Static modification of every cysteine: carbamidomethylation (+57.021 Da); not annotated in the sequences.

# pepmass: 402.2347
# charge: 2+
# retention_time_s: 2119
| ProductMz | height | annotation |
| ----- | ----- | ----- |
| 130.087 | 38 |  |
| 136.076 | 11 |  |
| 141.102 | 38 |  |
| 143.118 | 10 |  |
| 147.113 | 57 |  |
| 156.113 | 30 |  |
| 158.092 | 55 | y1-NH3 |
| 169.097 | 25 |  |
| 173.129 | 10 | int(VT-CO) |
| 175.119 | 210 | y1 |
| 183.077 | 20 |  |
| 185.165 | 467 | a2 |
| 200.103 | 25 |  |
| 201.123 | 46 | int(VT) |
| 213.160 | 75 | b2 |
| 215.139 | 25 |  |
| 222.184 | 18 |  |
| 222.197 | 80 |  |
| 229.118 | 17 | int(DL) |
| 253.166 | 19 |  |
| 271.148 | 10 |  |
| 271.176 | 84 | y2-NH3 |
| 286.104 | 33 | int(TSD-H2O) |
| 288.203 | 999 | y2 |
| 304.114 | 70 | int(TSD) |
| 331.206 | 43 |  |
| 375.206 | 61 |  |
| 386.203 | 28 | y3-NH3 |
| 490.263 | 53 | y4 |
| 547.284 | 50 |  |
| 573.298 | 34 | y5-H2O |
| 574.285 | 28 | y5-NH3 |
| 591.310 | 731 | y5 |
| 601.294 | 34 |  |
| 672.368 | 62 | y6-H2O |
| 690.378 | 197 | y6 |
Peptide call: IVTSDLR
How sure: confident, 99%
PTMs: none
Mass error: -0.0 ppm
Intensity explained: 84%
Cleavages seen: 5 of 6
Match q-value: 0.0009
Protein match: Protoporphyrinogen oxidase (KK1_017948, A0A151T8J4)
Order not shown by the fragments: S4-D5

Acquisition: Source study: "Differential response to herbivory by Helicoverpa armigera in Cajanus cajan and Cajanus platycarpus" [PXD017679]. The sample was taken from Cajanus cajan. Sample conditions: material: leaf. Protein cleavage by trypsin. The spectra were recorded on Q Exactive HF.